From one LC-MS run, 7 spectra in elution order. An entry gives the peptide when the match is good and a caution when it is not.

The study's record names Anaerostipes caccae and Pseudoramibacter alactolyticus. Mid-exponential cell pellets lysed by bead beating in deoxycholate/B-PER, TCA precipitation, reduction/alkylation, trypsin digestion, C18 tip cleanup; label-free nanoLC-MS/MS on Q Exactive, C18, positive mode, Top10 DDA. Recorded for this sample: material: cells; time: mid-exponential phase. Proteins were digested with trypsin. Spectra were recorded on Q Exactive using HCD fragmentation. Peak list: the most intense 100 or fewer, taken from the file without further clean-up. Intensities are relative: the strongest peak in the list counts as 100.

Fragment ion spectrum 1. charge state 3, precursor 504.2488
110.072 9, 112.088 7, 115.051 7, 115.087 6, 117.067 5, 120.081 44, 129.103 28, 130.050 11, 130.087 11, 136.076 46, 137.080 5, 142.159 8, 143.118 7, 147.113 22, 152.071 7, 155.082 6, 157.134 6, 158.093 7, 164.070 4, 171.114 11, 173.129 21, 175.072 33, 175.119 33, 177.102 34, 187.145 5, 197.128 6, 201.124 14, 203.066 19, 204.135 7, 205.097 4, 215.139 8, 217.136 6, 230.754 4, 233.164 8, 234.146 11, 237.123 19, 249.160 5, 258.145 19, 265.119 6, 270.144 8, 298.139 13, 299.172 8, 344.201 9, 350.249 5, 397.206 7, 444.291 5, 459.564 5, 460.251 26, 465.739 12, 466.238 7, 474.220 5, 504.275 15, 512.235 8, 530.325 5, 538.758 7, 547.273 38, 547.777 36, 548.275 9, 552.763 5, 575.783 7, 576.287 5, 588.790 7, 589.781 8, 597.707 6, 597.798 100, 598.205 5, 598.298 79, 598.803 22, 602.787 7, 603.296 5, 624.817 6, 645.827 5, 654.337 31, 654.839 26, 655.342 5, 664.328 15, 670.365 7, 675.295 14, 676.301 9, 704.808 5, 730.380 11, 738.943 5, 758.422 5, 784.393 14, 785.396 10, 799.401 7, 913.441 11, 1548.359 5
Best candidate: DSLTYNENEIRR selected as M+1
Match probability: 99%
Mods: none
Intensity explained: 55%
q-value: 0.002
From protein: 3-isopropylmalate dehydrogenase (leuB, B0MCE2)
Protein positions: 163-174
Observed mass: 1509.725 Da (M+1 peak)
Assignments: 597.798 y9(2+) | 598.298 y9(2+) iso1 | 136.076 immonium Y | 547.273 y8(2+) | 547.777 y8(2+) iso1 | 175.119 y1 | 175.072 a2 | 654.337 y10(2+) | 654.839 y10(2+) iso1 | 598.803 y9(2+) iso2 | 173.129 internal-SL-CO | 203.066 b2 | 237.123 internal-TY-CO | 201.124 internal-SL | 298.139 b3-H2O | 465.739 y7(2+) | 913.441 y7-NH3 | 548.275 y8(2+) iso2 | 344.201 y5(2+) | 215.139 internal-LT | 466.238 y7(2+) iso1 | 158.093 y1-NH3 | 799.401 y6-NH3 | 112.088 immonium R-NH3 | 538.758 y8-NH3(2+) | 588.790 y9-H2O(2+) | 670.365 y5-NH3 | 265.119 internal-TY | 197.128 internal-LT-H2O | 645.827 y10-NH3(2+) | 137.080 immonium Y iso1 | 187.145 internal-LT-CO | 655.342 y10(2+) iso2

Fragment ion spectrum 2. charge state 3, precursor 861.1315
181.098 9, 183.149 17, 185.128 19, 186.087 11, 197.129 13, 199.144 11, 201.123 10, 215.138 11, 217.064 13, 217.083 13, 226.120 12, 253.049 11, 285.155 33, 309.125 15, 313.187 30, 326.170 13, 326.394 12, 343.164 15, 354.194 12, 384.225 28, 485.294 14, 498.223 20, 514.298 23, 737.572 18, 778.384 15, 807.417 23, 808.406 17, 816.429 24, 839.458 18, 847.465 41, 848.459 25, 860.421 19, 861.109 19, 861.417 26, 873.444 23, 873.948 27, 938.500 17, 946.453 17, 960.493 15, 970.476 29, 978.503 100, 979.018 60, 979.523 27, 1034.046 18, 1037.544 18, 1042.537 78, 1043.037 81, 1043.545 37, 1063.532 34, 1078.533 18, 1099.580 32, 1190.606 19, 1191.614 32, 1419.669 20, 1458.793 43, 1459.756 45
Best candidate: VVNALGAPIDGN[Deamidated]GPIKTDGYLPIER selected as M+1
Match probability: 90%
Mods: deamidation on N12
Intensity explained: 51%
From protein: ATP synthase subunit alpha (atpA, B0MJ79)
Protein positions: 111-135
Observed mass: 2580.373 Da (M+1 peak)
Assignments: 978.503 y18(2+) | 1043.037 y20(2+) iso1 | 1042.537 y20(2+) | 1458.793 y13 | 847.465 y7 | 1043.545 y20(2+) iso2 | 1063.532 y9 | 285.155 internal-VNA | 313.187 b3 | 384.225 b4 | 873.948 y16(2+) iso1 | 514.298 y4 | 873.444 y16(2+) | 807.417 y15-NH3(2+) | 498.223 internal-PIDGN[Deamidated] | 185.128 internal-AL | 1034.046 b21(2+) | 326.170 internal-PID | 217.083 internal-TD | 226.120 internal-GAP | 186.087 internal-NA | 199.144 b2

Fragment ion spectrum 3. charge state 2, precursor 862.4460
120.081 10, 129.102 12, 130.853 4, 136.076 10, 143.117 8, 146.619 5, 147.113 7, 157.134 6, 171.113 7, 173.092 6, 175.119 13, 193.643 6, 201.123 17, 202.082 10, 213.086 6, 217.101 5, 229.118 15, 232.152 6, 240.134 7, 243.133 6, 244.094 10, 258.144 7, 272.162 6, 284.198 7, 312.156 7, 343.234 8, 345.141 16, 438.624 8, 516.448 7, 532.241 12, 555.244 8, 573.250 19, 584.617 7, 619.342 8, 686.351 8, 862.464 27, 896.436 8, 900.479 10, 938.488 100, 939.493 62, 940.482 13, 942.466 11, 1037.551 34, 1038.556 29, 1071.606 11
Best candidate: DLTDQIVPITEHWR selected as M+1
Match probability: 90%
Mods: none
Intensity explained: 54%
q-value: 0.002
From protein: pyridoxal kinase (HMP0721_1748, E6MIB3)
Protein positions: 53-66
Observed mass: 1722.877 Da (M+1 peak)
Assignments: 938.488 y7 | 939.493 y7 iso1 | 1037.551 y8 | 1038.556 y8 iso1 | 573.250 b5 | 201.123 a2 | 345.141 internal-TDQ | 229.118 b2 | 175.119 y1 | 244.094 internal-DQ | 555.244 b5-H2O | 312.156 b3-H2O

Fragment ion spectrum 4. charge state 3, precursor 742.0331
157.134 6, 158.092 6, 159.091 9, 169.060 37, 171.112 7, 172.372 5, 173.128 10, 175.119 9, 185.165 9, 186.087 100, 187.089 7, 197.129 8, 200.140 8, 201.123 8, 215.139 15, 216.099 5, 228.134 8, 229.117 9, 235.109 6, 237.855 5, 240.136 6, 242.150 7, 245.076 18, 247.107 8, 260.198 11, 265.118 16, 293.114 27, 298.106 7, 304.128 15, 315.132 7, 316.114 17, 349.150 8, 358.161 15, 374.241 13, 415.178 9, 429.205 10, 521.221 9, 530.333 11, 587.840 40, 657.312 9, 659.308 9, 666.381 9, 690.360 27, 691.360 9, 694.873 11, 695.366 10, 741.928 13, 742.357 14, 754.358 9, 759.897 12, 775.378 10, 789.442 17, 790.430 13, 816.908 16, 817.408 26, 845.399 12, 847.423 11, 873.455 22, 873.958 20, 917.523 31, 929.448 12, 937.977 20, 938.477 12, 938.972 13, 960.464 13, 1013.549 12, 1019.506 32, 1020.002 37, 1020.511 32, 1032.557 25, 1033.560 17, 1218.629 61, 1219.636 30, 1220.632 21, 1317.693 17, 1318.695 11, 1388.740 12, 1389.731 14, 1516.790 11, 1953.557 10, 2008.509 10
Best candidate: GQYELDEAVWDKVC[Carbamidomethyl]GVNLK selected as M+1
Match probability: 99%
Mods: carbamidomethylation on C14
Intensity explained: 69%
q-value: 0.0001
From protein: Oxidoreductase, short chain dehydrogenase/reductase family protein (ANACAC_00272, B0M9Q0)
Protein positions: 112-130
Observed mass: 2223.077 Da (M+1 peak)
Assignments: 186.087 b2 | 1218.629 y10 | 169.060 b2-NH3 | 1020.002 y17(2+) iso1 | 1020.511 y17(2+) iso2 | 1019.506 y17(2+) | 917.523 y8 | 1219.636 y10 iso1 | 690.360 y6 | 293.114 internal-YE | 817.408 y14(2+) iso1 | 1032.557 y9 | 873.455 y15(2+) | 1220.632 y10 iso2 | 937.977 y16(2+) | 873.958 y15(2+) iso1 | 245.076 internal-DE | 316.114 internal-DEA | 1033.560 y9 iso1 | 1317.693 y11 | 789.442 y7 | 265.118 internal-YE-CO | 816.908 y14(2+) | 358.161 internal-ELD | 938.972 y16(2+) iso2 | 374.241 y3 | 929.448 y16-NH3(2+) | 938.477 y16(2+) iso1 | 1388.740 y12 | 1318.695 y11 iso1 | 694.873 y12(2+) | 260.198 y2 | 530.333 y5 | 159.091 immonium W | 229.117 internal-LD | 691.360 y6 iso1 | 228.134 internal-NL | 349.150 b3 | 201.123 internal-LD-CO | 200.140 internal-NL-CO | 171.112 internal-AV | 187.089 b2 iso1 | 298.106 internal-DEA-H2O | 158.092 a2

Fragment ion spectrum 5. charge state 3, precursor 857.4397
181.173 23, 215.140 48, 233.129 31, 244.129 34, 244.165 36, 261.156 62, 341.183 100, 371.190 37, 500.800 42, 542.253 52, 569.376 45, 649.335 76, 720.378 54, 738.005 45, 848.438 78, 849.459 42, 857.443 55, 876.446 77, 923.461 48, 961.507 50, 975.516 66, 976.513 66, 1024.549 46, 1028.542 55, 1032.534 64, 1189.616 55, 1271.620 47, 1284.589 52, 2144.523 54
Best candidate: SLKDVDFAVIN[Deamidated]GNYALQAGMTVNK selected as M+1
Match probability: 75%
Also possible: SLKDVDFAVINGN[Deamidated]YALQAGMTVNK selected as M+1 [10%]
From protein: Lipoprotein (ANACAC_03042, B0MHT0)
Protein positions: 187-210
Observed mass: 2569.297 Da (M+1 peak)
Assignments under the best match: 848.438 y8 | 876.446 b8 | 649.335 y6 | 975.516 b9 | 976.513 b9 iso1 | 1032.534 y10 | 261.156 y2 | 720.378 y7 | 961.507 y9 | 244.129 y2-NH3

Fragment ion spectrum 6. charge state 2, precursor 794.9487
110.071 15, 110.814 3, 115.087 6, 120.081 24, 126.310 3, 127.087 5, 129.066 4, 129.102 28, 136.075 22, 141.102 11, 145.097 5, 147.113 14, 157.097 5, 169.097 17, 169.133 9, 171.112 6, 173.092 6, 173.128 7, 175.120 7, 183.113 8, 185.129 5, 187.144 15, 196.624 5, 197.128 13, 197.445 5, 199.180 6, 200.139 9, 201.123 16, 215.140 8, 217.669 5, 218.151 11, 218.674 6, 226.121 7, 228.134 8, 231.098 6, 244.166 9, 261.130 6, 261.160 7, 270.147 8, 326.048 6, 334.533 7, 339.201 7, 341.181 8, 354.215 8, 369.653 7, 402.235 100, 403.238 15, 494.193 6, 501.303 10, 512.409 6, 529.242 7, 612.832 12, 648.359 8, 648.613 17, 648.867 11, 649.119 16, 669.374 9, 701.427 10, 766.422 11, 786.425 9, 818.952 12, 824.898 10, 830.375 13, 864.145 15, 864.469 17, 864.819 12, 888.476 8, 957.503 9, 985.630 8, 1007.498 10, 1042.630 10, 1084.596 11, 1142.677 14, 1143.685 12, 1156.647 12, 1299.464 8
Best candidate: AGLGM[Oxidation]TGGILSLVPSAK selected as M+1
Match probability: 90%
Mods: oxidation on M5
Intensity explained: 31%
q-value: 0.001
From protein: Uracil phosphoribosyltransferase (upp, B0M939)
Protein positions: 81-97
Observed mass: 1587.883 Da (M+1 peak)
Assignments: 402.235 y4 | 129.102 y1-H2O | 201.123 y2-NH3 | 403.238 y4 iso1 | 1142.677 y12 | 147.113 y1 | 1143.685 y12 iso1 | 218.151 y2 | 501.303 y5 | 701.427 y7 | 200.139 y2-H2O | 228.134 internal-GLG | 529.242 b6-H2O | 129.066 b2

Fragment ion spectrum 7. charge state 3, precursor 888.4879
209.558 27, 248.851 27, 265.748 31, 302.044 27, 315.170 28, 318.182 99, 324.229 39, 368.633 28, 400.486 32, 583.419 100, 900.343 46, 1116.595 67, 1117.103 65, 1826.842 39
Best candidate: IGFLPDVLHC[Carbamidomethyl]NDWQTGLIPLLLK selected as M+1
Match probability: 60%
Also possible: none of these [40%]
Observed mass: 2662.442 Da (M+1 peak)
Assignments: 583.419 y5 | 318.182 b3 | 1116.595 y19(2+) | 1117.103 y19(2+) iso1 | 324.229 internal-LIP